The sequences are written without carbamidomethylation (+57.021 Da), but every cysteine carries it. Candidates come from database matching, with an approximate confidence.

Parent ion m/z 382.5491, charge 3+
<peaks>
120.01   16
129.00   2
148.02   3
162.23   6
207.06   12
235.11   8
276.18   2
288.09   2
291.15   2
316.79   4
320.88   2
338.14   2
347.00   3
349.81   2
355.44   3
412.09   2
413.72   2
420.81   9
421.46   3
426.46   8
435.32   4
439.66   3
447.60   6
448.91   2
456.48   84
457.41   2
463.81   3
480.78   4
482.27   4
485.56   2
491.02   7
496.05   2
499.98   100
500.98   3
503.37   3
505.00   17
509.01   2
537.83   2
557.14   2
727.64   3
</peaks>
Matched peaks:
m/z 148.02: y1
m/z 503.37: y4
m/z 320.88: y5++
m/z 420.81: y7++
m/z 456.48: y8++
m/z 235.11: b2
m/z 288.09: b3-H2O
m/z 207.06: a2
m/z 499.98: y9++ or b9++
m/z 120.01: Imm-F
Assignment: FSAISHKVKE - 99%
Chemical formula: C52H84N14O15
Error: +1.2 ppm
Matched intensity: 69%
Cleavages seen: 5 of 9
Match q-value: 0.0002
Taxon: Schizosaccharomyces pombe
Precursor neutral mass: 1144.625 Da
Stretches of unproven order: F1-S2, I4-S5, K7-K9

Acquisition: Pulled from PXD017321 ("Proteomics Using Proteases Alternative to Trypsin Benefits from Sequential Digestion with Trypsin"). Taxon: Schizosaccharomyces pombe OY26. Sample conditions: strain: oy26; material: whole cell lysate; extract: in-gel digest with GluC. The digestion used Glu-C. Mass spectrometer LTQ Orbitrap Elite, fragmentation CID. The fragment scans are low resolution (about ±0.5 m/z).